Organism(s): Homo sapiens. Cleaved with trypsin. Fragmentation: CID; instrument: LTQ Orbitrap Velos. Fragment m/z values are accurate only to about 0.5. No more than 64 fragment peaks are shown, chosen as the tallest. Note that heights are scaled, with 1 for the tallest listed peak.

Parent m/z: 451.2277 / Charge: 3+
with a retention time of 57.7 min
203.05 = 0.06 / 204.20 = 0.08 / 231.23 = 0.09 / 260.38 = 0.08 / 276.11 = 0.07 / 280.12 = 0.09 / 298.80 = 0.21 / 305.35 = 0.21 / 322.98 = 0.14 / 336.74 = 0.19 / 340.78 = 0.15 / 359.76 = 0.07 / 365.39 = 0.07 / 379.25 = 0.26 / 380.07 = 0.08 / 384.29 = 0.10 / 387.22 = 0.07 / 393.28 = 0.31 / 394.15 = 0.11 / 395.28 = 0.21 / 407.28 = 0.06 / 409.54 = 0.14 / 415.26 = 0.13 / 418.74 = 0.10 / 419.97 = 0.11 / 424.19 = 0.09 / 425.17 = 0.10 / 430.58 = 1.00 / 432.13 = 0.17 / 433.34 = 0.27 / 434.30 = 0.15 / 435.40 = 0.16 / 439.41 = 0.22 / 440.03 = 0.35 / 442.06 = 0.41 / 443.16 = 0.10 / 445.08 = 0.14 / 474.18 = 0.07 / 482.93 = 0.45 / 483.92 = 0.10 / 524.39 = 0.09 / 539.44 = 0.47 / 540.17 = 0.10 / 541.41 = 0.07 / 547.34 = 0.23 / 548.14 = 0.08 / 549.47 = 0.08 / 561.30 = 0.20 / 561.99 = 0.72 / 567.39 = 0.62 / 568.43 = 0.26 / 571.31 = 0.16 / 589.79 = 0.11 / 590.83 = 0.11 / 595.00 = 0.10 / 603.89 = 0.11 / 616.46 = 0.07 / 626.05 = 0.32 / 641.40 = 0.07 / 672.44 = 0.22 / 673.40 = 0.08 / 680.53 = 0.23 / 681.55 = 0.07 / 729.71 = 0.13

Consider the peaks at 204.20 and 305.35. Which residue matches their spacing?
Taking the difference yields 101.15, in agreement with threonine (T), residue mass 101.05.

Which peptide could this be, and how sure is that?
1. TERPGMLDFTGK, confident

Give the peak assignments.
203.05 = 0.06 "n/a" / 204.20 = 0.08 "y2" / 231.23 = 0.09 "b2" / 260.38 = 0.08 "n/a" / 276.11 = 0.07 "n/a" / 280.12 = 0.09 "n/a" / 298.80 = 0.21 "n/a" / 305.35 = 0.21 "y3" / 322.98 = 0.14 "n/a" / 336.74 = 0.19 "b6^2" / 340.78 = 0.15 "y6^2" / 359.76 = 0.07 "n/a" / 365.39 = 0.07 "n/a" / 379.25 = 0.26 "n/a" / 380.07 = 0.08 "n/a" / 384.29 = 0.10 "n/a" / 387.22 = 0.07 "b3" / 393.28 = 0.31 "b7^2" / 394.15 = 0.11 "n/a" / 395.28 = 0.21 "n/a" / 407.28 = 0.06 "n/a" / 409.54 = 0.14 "n/a" / 415.26 = 0.13 "n/a" / 418.74 = 0.10 "n/a" / 419.97 = 0.11 "n/a" / 424.19 = 0.09 "n/a" / 425.17 = 0.10 "n/a" / 430.58 = 1.00 "n/a" / 432.13 = 0.17 "n/a" / 433.34 = 0.27 "n/a" / 434.30 = 0.15 "n/a" / 435.40 = 0.16 "n/a" / 439.41 = 0.22 "n/a" / 440.03 = 0.35 "n/a" / 442.06 = 0.41 "b8-H2O^2" / 443.16 = 0.10 "n/a" / 445.08 = 0.14 "n/a" / 474.18 = 0.07 "n/a" / 482.93 = 0.45 "n/a" / 483.92 = 0.10 "n/a" / 524.39 = 0.09 "b9^2 or b5-NH3" / 539.44 = 0.47 "n/a" / 540.17 = 0.10 "n/a" / 541.41 = 0.07 "n/a" / 547.34 = 0.23 "n/a" / 548.14 = 0.08 "n/a" / 549.47 = 0.08 "n/a" / 561.30 = 0.20 "n/a" / 561.99 = 0.72 "n/a" / 567.39 = 0.62 "y5" / 568.43 = 0.26 "y5 isotope" / 571.31 = 0.16 "n/a" / 589.79 = 0.11 "n/a" / 590.83 = 0.11 "n/a" / 595.00 = 0.10 "n/a" / 603.89 = 0.11 "n/a" / 616.46 = 0.07 "n/a" / 626.05 = 0.32 "y11^2" / 641.40 = 0.07 "n/a" / 672.44 = 0.22 "b6" / 673.40 = 0.08 "b6 isotope" / 680.53 = 0.23 "y6" / 681.55 = 0.07 "y6 isotope" / 729.71 = 0.13 "n/a"

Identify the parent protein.
Acyl-CoA-binding protein (DBI, P07108), residues 42 to 53.

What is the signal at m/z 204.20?
The annotation at m/z 204.20 is y2, which stands for the last 2 residues (GK), charge 1+.

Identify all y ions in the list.
y2, y3, y5, y6 and y11.

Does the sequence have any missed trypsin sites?
There are none.